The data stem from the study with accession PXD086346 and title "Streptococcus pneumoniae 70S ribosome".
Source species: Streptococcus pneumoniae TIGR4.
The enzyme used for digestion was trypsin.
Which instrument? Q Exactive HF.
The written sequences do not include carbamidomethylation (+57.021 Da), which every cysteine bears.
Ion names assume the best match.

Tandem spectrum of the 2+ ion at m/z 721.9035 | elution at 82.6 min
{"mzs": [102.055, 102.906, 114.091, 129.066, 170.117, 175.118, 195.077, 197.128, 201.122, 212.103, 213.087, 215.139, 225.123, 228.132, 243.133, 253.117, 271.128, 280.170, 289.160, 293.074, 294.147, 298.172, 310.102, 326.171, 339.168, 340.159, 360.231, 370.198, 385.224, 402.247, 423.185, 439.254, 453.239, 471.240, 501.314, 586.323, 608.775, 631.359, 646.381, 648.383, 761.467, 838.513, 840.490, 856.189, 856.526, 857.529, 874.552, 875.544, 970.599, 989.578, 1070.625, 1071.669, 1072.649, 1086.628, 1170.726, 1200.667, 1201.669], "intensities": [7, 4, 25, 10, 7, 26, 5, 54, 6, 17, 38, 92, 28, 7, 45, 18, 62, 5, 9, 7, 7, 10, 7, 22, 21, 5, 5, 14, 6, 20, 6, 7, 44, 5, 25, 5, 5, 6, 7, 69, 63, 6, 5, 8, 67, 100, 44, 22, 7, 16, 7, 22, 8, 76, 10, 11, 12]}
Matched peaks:
mz,ion
175.118,y1 +R
289.160,y2 +N
402.247,y3 +I
501.314,y4 +V
648.383,y5 +F
761.467,y6 +L
874.552,y7 +I
989.578,y8 +D
1086.628,y9 +P
1200.667,y10 +N
243.133,b2 +EI
385.224,y3-NH3
631.359,y5-NH3
857.529,y7-NH3
225.123,b2-H2O
339.168,b3-H2O
102.055,a1
215.139,a2
212.103,internal NP
213.087,internal PD
228.132,internal IN
326.171,internal PDI
360.231,internal LFV
439.254,internal PDIL
586.323,internal PDILF
1201.669,y10 isotope
Best candidate: EINPDILFVINR
Posterior probability: 99%
Modified residues: none; Molecular formula: C66H107N17O19; Theoretical neutral mass: 1441.7929 Da; Error: -0.3 ppm; Explained intensity: 62%; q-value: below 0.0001; Protein's organism: Streptococcus pneumoniae; Measured neutral mass: 1441.792 Da